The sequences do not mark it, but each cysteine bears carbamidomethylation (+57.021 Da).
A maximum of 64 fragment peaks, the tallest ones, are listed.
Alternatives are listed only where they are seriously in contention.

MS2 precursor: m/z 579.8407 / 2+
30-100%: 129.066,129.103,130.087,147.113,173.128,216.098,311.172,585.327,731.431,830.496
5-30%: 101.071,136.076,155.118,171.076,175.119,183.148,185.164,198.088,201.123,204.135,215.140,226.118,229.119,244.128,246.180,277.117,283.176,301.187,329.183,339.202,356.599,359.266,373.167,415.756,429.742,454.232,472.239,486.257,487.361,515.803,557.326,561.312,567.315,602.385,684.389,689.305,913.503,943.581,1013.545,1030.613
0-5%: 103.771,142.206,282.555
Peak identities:
101.071  a_2
129.066  b_2
129.103  y_1-H2O
130.087  y_1-NH3
147.113  y_1
173.128  int SI-CO
198.088  b_3-H2O
201.123  int SI
216.098  b_3
229.119  int VE
244.128  int DK
246.180  y_2
301.187  a_4
311.172  b_4-H2O
329.183  b_4
359.266  y_3
415.756  y_7²⁺
472.239  int VEDK
486.257  int EDKL
487.361  y_4
515.803  y_9²⁺
602.385  y_5
731.431  y_6
830.496  y_7
913.503  b_9
943.581  y_8
1030.613  y_9
ID: GASIVEDKLVK - near certain
Theoretical neutral mass: 1157.6656 Da
Source protein: Glutamate dehydrogenase 2, mitochondrial (GLUD2, P49448)
Residues: 77-87
Measured neutral mass: 1157.667 Da
Residues whose order the peaks leave open: G1-A2

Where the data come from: The sample was obtained from Homo sapiens. Conditions of this sample: run type: fraction series; material: kidney cortex biopsy, pooled; fraction: gel slice 12. Digestion was done with trypsin. The peptides were measured on Q Exactive HF.